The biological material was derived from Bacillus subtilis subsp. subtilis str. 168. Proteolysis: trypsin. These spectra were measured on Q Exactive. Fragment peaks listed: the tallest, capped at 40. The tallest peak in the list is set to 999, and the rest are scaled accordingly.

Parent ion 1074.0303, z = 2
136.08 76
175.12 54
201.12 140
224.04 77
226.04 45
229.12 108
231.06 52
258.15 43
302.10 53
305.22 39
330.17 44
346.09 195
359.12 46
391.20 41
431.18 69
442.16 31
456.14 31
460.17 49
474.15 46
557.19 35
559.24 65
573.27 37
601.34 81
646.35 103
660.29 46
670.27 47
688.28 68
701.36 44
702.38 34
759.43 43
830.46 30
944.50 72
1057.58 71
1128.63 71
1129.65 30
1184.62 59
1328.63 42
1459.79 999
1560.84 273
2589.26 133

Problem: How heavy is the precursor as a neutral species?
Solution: 2146.046 Da, where the mass equals 2 times (m/z − 1.00728).

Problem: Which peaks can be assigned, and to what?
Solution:
- y(5), 646.35
- y(6) +L, 759.43
- y(7) +A, 830.46
- y(8) +N, 944.50
- y(9) +L, 1057.58
- y(10) +A, 1128.63
- y(13) +PAY, 1459.79
- y(14) +T, 1560.84
- b(4), 359.12
- b(5) +D, 474.15
- b(7) +IT, 688.28
- y(2)-H2O, 258.15
- b(5)-H2O, 456.14
- b(7)-H2O, 670.27
- a(7), 660.29
- int. DI-CO, 201.12
- int. DI, 229.12
- int. N[+0.9840]D, 231.06
- int. AN[+0.9840]D, 302.10
- int. DIT, 330.17
- int. N[+0.9840]DD, 346.09
- Imm-Y, 136.08

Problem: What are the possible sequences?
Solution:
1. GAN[+0.9840]DDITPAYALNALEQIEK (probable, 95%)

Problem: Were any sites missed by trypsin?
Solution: Zero missed sites.

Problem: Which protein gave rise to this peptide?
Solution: Ribokinase (rbsK, P36945), residues 111 to 130.

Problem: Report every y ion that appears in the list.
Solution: y5, y6, y7, y8, y9, y10, y13 and y14.